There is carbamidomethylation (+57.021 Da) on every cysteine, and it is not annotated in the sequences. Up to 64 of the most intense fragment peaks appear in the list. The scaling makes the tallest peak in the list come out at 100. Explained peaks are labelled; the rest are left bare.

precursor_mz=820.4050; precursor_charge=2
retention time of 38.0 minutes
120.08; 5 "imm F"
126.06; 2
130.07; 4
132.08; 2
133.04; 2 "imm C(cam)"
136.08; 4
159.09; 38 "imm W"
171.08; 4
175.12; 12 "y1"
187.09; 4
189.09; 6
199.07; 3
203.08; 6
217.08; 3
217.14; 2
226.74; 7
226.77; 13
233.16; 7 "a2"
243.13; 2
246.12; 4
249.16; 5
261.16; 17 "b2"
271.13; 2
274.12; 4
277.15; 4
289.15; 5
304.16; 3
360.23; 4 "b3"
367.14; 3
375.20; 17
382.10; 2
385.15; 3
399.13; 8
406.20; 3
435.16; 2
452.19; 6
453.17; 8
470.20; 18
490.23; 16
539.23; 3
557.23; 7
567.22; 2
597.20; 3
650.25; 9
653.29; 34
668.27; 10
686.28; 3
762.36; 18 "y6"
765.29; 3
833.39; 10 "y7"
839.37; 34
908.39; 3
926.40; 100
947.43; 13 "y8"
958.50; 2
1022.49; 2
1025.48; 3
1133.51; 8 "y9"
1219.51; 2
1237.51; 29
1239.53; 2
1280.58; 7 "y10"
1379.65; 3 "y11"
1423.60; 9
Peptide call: FLVFWNAPTTQCR
Estimated confidence: 0.99
Modified residues: only the fixed ones; Formula: C76H110N20O19S; Monoisotopic mass: 1638.7977 Da; Matched intensity: 25%; Neutral mass: 1638.795 Da; Termini: one end was not made by the enzyme

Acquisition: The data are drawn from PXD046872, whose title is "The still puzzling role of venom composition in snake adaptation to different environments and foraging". Venoms from five sympatric pit viper species (Bothrocophias hyoprora, Bothrops taeniatus, Bothrops bilineatus smaragdinus, Bothrops brazili, Bothrops atrox) collected in the wild in the Amazon rainforest were compared. The aim was to see whether venom composition relates to arboreal versus terrestrial habitat or to species dispersal. Venom gland transcriptomes served as the database for shotgun proteomics of venoms pooled per species, each injected three times. Experimental condition: material: venom (pooled per species); extract: in-solution tryptic digest (FASP); setting: wild-caught, Amazon rainforest. Cleaved with trypsin. The mass spectrometer used for acquisition was Orbitrap Exploris 480.